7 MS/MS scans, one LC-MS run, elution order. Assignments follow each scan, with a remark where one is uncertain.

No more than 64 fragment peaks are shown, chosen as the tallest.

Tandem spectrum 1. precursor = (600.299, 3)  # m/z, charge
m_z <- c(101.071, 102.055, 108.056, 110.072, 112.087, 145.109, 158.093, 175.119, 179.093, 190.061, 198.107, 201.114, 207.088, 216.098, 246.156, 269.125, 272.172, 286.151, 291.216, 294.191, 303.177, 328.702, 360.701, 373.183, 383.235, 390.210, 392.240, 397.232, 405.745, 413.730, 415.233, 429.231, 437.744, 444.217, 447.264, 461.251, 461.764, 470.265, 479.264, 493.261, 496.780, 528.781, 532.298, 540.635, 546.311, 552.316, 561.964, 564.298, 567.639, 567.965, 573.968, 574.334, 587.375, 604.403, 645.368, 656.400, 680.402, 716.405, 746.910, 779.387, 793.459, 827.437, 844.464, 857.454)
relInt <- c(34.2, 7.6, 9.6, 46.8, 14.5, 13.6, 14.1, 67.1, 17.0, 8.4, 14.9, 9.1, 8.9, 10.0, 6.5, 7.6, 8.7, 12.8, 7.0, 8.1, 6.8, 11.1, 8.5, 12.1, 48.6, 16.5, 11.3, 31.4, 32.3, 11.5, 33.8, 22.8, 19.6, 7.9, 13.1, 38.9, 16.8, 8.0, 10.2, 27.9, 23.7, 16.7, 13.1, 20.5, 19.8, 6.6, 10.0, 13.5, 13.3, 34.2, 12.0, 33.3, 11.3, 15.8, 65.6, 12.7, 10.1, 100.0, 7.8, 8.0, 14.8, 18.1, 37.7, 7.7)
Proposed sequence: [iTRAQ4plex]-K[iTRAQ4plex]SM[Oxidation]S[Phospho]HQAAIASQR (confidence 65%); alternatively [iTRAQ4plex]-K[iTRAQ4plex]S[Phospho]M[Oxidation]SHQAAIASQR (confidence 35%)
Source protein: Vacuolar protein sorting-associated protein 26B (Vps26b, Q8C0E2)
Assigned peaks, taking the likeliest candidate: Imm-Q (101.071), Imm-H (110.072), Imm-R-NH3 (112.087), cleaved tag (145.109), y1-NH3 (158.093), y1 (175.119), internal SQ (216.098), y2-NH3 (286.151), y2 (303.177), b4-H3PO4^2 (360.701), y3-NH3 (373.183), y3 (390.210), y8-H2O^2 (413.730), b5-H3PO4^2 (429.231), y4-NH3 (444.217), y4 (461.251), b6-H3PO4^2 (493.261), b7-H3PO4^2 (528.781), b8-H3PO4^2 (564.298), prec-H3PO4^3 (567.639), y5 (574.334), b3-CH4SO (587.375), y6 (645.368), y7 (716.405), y8-NH3 (827.437), y8 (844.464), b5-H3PO4 (857.454)

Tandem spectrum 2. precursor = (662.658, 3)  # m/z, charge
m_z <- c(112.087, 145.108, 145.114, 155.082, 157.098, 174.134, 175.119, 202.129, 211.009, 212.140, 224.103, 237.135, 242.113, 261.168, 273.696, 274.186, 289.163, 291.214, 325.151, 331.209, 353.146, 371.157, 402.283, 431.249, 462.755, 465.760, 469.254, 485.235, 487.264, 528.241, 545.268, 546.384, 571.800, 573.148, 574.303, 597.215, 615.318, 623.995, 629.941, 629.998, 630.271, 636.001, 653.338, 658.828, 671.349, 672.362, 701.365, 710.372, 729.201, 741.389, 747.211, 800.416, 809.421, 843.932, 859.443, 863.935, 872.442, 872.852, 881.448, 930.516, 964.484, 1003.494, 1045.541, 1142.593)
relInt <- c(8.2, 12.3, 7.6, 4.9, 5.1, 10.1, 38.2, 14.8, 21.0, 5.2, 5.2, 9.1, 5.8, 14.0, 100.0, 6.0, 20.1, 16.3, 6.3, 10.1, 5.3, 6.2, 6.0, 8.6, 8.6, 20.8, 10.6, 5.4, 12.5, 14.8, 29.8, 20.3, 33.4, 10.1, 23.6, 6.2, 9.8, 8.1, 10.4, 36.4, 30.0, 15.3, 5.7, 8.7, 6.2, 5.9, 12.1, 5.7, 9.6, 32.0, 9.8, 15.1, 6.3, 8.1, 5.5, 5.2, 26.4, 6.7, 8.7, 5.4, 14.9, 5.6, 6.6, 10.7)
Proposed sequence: [iTRAQ4plex]-GSPTPSPRPGS[Phospho]PVPGSER (confidence 90%)
Source protein: GAS2-like protein 1 (Gas2l1, Q8JZP9)
Stretches of unproven order: P3-T4, P5-S6, P7-R8, P9-S11, P12-V13, P14-E17
Assigned peaks: Imm-R-NH3 (112.087), cleaved tag (145.108), a1 (174.134), y1 (175.119), b1 (202.129), internal PGS-H2O (224.103), internal PGS (242.113), a2 (261.168), b2 (289.163), internal PGSE (371.157), b8^2 (462.755), b4-H2O (469.254), b4 (487.264), y5-NH3 (528.241), y5 (545.268), b11-H3PO4^2 (574.303), prec-H3PO4^3 (629.998), b6-H2O (653.338), b6 (671.349), b13-H3PO4^2 (672.362), y14-H3PO4^2 (701.365), y7 (741.389), y16-H3PO4^2 (800.416), y17-H3PO4^2 (843.932), y10-H3PO4 (964.484)

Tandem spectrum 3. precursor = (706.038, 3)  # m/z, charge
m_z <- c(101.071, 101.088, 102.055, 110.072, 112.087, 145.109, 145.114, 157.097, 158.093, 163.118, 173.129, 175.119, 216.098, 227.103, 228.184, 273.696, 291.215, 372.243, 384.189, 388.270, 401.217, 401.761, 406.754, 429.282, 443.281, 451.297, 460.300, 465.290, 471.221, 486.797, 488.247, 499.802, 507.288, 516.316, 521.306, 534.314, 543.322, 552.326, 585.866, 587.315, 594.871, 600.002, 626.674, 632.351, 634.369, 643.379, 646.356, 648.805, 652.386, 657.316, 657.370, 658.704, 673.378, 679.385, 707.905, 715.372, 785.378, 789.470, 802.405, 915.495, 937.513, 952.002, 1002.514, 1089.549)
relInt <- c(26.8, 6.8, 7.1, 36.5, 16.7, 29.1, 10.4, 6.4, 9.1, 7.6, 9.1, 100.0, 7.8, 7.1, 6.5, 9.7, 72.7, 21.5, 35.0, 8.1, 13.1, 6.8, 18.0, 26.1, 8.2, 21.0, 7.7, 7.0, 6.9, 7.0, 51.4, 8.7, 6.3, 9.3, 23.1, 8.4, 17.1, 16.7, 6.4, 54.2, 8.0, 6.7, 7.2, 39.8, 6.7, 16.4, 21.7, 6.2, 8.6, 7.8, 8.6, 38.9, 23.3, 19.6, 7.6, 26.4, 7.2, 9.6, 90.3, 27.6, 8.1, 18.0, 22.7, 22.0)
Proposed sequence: [iTRAQ4plex]-RK[iTRAQ4plex]TS[Phospho]SVSSISQVSPER (confidence 85%); alternatively [iTRAQ4plex]-RK[iTRAQ4plex]T[Phospho]SSVSSISQVSPER (confidence 10%)
Source protein: Phosphatidylinositol 4-kinase alpha (Pi4ka, E9Q3L2)
Stretches of unproven order: R1-V6, P14-E15
Assigned peaks, taking the likeliest candidate: Imm-Q (101.071), Imm-E (102.055), Imm-R-NH3 (112.087), cleaved tag (145.109), y1-NH3 (158.093), y1 (175.119), internal SQ (216.098), internal PE (227.103), b4-H3PO4^2 (372.243), y3-NH3 (384.189), y3 (401.217), b6-H3PO4^2 (465.290), y4-NH3 (471.221), y4 (488.247), b8-H3PO4^2 (552.326), y5 (587.315), b10-H3PO4^2 (652.386), prec-H3PO4^3 (673.378), y6 (715.372), y7-NH3 (785.378), y7 (802.405), y8 (915.495), y9 (1002.514), y10 (1089.549)

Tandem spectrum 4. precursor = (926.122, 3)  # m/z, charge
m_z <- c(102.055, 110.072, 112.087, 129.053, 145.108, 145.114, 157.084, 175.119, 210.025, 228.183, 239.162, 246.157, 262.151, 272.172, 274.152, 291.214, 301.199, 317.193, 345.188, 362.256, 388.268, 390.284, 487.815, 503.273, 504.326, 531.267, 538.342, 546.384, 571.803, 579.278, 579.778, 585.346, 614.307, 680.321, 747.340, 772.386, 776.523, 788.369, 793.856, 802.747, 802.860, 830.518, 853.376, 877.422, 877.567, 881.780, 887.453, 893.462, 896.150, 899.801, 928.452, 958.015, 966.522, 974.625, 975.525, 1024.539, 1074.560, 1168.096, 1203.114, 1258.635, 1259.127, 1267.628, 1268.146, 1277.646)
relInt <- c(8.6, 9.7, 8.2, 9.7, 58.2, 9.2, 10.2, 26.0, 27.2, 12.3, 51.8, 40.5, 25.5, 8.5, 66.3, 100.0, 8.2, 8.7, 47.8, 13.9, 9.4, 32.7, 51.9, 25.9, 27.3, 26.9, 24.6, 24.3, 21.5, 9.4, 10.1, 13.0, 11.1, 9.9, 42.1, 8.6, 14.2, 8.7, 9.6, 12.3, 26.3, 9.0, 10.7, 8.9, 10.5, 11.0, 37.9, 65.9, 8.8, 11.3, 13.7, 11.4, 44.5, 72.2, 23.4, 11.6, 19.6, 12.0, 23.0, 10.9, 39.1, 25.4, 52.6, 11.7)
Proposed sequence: [iTRAQ4plex]-EAWTDGRQS[Phospho]TESETPTK[iTRAQ4plex]NVK[iTRAQ4plex] (confidence 70%); alternatively [iTRAQ4plex]-EAWTDGRQSTESET[Phospho]PTK[iTRAQ4plex]NVK[iTRAQ4plex] (confidence 10%); alternatively [iTRAQ4plex]-EAWTDGRQST[Phospho]ESETPTK[iTRAQ4plex]NVK[iTRAQ4plex] (confidence 5%); alternatively [iTRAQ4plex]-EAWTDGRQSTES[Phospho]ETPTK[iTRAQ4plex]NVK[iTRAQ4plex] (confidence 5%)
Source protein: GRB2-associated-binding protein 1 (Gab1, Q9QYY0)
Assigned peaks, taking the likeliest candidate: Imm-E (102.055), Imm-R-NH3 (112.087), cleaved tag (145.108), a1 (246.157), b1 (274.152), y1 (291.214), a2 (317.193), b2 (345.188), y2 (390.284), y6^2 (487.815), a3 (503.273), y3 (504.326), b3 (531.267), y7^2 (538.342), b9-H3PO4^2 (579.278), b9-H3PO4^2 M+1 (579.778), internal PTK[iTRAQ4plex]N (585.346), b4-H2O (614.307), b5 (747.340), y4 (776.523), y5 (877.567), prec-H3PO4^3 (893.462), y15-H3PO4^2 (966.522), y6 (974.625), y17-H3PO4^2 (1074.560), y19-H3PO4^2 (1203.114)

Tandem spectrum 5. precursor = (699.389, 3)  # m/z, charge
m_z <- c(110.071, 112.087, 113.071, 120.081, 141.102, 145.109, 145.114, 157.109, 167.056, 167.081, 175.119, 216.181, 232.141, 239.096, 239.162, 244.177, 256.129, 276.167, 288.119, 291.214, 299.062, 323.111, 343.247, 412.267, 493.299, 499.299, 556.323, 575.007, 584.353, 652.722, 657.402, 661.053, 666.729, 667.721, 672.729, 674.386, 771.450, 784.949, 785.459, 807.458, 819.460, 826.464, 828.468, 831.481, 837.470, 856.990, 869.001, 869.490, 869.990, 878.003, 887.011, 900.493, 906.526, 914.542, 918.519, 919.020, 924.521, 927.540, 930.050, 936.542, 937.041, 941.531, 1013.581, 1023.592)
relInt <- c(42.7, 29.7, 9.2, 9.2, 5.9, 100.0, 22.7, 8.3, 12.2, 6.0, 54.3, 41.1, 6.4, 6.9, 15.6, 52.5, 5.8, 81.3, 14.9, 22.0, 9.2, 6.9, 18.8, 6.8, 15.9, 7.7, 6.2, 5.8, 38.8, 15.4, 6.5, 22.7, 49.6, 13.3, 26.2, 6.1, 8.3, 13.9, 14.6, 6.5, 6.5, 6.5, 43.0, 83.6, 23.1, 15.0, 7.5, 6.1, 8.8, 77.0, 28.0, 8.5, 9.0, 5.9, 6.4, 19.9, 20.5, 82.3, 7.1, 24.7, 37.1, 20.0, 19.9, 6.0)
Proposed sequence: [iTRAQ4plex]-VVSSVNVRLS[Phospho]PGK[iTRAQ4plex]ETR (confidence 95%)
Source protein: Protein ITPRID2 (Itprid2, Q922B9)
Stretches of unproven order: S3-R8, L9-S10, P11-E14
Assigned peaks: Imm-R-NH3 (112.087), cleaved tag (145.109), y1-H2O (157.109), y1 (175.119), a1 (216.181), b1 (244.177), y2 (276.167), b2 (343.247), b3-H2O (412.267), b8^2 (493.299), b4-H2O (499.299), internal PGK[iTRAQ4plex]E (556.323), b10-H3PO4^2 (584.353), prec-H3PO4^3 (666.729), y13-H3PO4^2 (784.949), y14-H3PO4^2 (828.468), y6 (831.481), b13-H2O^2 (837.470), y15-H3PO4^2 (878.003), y8-H3PO4 (1013.581)

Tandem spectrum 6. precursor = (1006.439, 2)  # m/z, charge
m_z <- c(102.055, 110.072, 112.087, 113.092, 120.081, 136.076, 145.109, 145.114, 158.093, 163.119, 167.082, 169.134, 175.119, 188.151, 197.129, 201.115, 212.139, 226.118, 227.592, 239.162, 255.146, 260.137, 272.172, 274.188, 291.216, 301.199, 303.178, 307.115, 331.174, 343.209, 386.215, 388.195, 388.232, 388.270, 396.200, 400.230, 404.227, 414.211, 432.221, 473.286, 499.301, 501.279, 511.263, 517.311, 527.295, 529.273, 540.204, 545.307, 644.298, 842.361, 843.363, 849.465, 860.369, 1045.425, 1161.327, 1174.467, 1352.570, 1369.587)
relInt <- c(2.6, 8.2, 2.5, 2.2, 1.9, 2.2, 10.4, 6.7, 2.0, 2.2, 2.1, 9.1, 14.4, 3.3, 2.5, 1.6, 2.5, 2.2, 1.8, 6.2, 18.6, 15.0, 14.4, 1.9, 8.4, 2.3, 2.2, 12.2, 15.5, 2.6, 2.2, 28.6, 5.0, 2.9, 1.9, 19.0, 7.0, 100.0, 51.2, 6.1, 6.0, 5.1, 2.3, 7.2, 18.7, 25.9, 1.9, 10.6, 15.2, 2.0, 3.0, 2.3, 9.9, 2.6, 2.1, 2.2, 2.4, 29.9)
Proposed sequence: [iTRAQ4plex]-DATIPVES[Phospho]DTDDEGAPR (confidence 95%)
Source protein: 60S ribosomal export protein NMD3 (Nmd3, Q99L48)
Stretches of unproven order: P5-D9, T10-D11
Assigned peaks: Imm-E (102.055), Imm-R-NH3 (112.087), cleaved tag (145.109), y1-NH3 (158.093), internal PV-CO (169.134), y1 (175.119), internal PV (197.129), internal GAP (226.118), y2-NH3 (255.146), b1 (260.137), y2 (272.172), a2 (303.178), b2 (331.174), y3 (343.209), y4 (400.230), a3 (404.227), b3-H2O (414.211), b3 (432.221), y5-H2O (511.263), a4 (517.311), b4-H2O (527.295), y5 (529.273), b4 (545.307), y6 (644.298), y8-H2O (842.361), y8 (860.369), y13-H3PO4 (1369.587)

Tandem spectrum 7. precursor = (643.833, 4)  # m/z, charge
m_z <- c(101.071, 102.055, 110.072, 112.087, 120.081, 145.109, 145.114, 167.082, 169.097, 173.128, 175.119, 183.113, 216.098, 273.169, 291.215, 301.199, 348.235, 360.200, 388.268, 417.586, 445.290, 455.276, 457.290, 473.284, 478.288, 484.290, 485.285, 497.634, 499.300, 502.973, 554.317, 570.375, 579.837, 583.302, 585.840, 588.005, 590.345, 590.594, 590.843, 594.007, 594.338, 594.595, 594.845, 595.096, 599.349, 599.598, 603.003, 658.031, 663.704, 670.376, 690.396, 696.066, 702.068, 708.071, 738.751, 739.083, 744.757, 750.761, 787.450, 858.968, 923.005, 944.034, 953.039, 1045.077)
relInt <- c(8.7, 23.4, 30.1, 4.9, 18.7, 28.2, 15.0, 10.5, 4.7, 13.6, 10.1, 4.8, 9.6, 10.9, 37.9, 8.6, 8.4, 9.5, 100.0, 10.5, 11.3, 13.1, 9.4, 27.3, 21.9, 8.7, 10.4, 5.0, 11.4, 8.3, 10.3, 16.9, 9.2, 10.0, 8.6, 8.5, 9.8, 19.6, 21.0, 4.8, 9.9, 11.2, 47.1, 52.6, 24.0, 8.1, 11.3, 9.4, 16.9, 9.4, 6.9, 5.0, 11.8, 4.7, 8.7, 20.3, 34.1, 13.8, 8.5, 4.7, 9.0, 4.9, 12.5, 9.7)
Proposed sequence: [iTRAQ4plex]-QSLPASIRPRLSTGS[Phospho]ELS[Phospho]PK[iTRAQ4plex] (confidence 40%); alternatively [iTRAQ4plex]-QSLPASIRPRLS[Phospho]TGSELS[Phospho]PK[iTRAQ4plex] (confidence 30%); alternatively [iTRAQ4plex]-QSLPASIRPRLST[Phospho]GSELS[Phospho]PK[iTRAQ4plex] (confidence 20%); alternatively [iTRAQ4plex]-QSLPAS[Phospho]IRPRLSTGSELS[Phospho]PK[iTRAQ4plex] (confidence 5%)
Source protein: MAP7 domain-containing protein 1 (Map7d1, A2AJI0)
Assigned peaks, taking the likeliest candidate: Imm-Q (101.071), Imm-E (102.055), Imm-R-NH3 (112.087), cleaved tag (145.109), b1 (273.169), y1 (291.215), b2 (360.200), y2 (388.268), b10^3 (417.586), a3 (445.290), b11^3 (455.276), y3-H3PO4 (457.290), b3 (473.284), b12^3 (484.290), b8^2 (499.300), y4-H3PO4 (570.375)

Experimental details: Source species: Mus musculus. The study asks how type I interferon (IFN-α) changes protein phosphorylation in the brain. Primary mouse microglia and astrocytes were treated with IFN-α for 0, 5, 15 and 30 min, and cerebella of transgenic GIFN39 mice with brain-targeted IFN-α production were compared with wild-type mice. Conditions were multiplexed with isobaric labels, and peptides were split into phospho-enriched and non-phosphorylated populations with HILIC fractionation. The sample: material: primary astrocytes; extract: singly phosphorylated peptides; fraction: 2. Proteins were proteolysed with trypsin. Instrument for these spectra: Q Exactive.